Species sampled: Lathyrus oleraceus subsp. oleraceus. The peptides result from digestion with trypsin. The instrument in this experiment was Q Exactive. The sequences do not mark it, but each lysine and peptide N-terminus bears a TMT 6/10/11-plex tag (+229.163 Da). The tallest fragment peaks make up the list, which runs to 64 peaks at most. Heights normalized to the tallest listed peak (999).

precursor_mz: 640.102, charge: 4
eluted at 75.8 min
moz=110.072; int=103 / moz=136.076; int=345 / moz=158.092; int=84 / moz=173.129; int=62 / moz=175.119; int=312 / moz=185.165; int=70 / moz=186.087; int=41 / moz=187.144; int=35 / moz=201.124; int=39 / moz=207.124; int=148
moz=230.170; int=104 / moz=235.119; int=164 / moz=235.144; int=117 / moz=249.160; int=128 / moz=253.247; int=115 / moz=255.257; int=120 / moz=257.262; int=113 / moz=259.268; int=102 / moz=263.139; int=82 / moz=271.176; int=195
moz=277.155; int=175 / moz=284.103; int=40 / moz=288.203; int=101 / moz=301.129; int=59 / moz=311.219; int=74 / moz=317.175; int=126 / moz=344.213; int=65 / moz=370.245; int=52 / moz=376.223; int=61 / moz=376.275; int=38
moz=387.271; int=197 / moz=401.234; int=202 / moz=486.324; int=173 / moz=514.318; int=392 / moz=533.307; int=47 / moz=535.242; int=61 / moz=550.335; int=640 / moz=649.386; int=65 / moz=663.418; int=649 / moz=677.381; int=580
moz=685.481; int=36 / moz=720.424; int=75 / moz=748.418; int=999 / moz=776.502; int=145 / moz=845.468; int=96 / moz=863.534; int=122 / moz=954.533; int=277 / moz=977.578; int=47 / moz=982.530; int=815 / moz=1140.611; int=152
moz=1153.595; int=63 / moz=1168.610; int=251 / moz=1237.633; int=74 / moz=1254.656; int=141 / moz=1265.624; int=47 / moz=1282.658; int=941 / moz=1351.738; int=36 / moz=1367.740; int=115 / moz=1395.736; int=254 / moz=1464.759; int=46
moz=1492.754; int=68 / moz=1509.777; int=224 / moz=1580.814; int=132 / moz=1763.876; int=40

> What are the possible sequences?
1. NGIYAPHWNINANSLLYVIR (prob. 99%)

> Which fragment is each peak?
| m/z | ion |
|---|---|
| 110.072 | imm H |
| 136.076 | imm Y |
| 158.092 | y_1-17 |
| 173.129 | internal SL-28 |
| 175.119 | y_1 |
| 186.087 | internal NA |
| 201.124 | internal SL |
| 207.124 | internal PH-28 |
| 230.170 | tag ion |
| 235.119 | internal PH |
| 235.144 | internal YV-28 |
| 249.160 | internal IY-28 |
| 263.139 | internal YV |
| 271.176 | y_2-17 |
| 277.155 | internal IY |
| 288.203 | y_2 |
| 301.129 | internal WN |
| 344.213 | b_1 |
| 370.245 | y_3-17 |
| 376.223 | internal LYV |
| 387.271 | y_3 |
| 401.234 | b_2 |
| 486.324 | a_3 |
| 514.318 | b_3 |
| 533.307 | y_4-17 |
| 535.242 | internal PHWN |
| 550.335 | y_4 |
| 649.386 | a_4 |
| 663.418 | y_5 |
| 677.381 | b_4 |
| 720.424 | a_5 |
| 748.418 | b_5 |
| 776.502 | y_6 |
| 845.468 | b_6 |
| 863.534 | y_7 |
| 954.533 | a_7 |
| 977.578 | y_8 |
| 982.530 | b_7 |
| 1140.611 | a_8 |
| 1168.610 | b_8 |
| 1254.656 | a_9 |
| 1265.624 | b_9-17 |
| 1282.658 | b_9 |
| 1367.740 | a_10 |
| 1395.736 | b_10 |
| 1492.754 | b_11-17 |
| 1509.777 | b_11 |
| 1580.814 | b_12 |
| 1763.876 | b_14-18 |